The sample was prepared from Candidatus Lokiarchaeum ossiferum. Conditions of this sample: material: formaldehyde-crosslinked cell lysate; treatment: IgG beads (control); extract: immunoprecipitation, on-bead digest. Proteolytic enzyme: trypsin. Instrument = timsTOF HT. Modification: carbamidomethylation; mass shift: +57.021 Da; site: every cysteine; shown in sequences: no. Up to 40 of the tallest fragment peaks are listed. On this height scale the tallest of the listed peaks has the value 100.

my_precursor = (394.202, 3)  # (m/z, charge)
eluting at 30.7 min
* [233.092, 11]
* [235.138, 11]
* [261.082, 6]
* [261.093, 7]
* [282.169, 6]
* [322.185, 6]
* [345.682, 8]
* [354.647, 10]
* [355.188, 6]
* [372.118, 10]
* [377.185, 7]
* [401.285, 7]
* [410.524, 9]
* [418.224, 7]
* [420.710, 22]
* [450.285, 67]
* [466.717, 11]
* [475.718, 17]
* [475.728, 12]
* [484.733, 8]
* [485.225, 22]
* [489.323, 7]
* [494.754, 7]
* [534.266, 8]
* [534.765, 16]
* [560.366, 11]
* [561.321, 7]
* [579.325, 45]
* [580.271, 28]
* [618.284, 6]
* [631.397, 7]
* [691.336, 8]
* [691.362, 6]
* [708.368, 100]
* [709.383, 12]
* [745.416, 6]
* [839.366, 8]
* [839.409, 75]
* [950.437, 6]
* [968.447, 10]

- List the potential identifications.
    LVEMEEFRK: almost certain, 99%

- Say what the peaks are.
  - y5, 708.37
- y6, 839.41
- y3, 450.29
- y4, 579.33
- y7-H2O++, 475.73
- y7, 968.45
- y8++, 534.27
- y5-H2O++, 345.68
- y5-NH3, 691.34
- y7++, 484.73
- y4-H2O, 561.32
- y7-H2O, 950.44

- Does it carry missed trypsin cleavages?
  No cut occurred after R8, so the count is 1.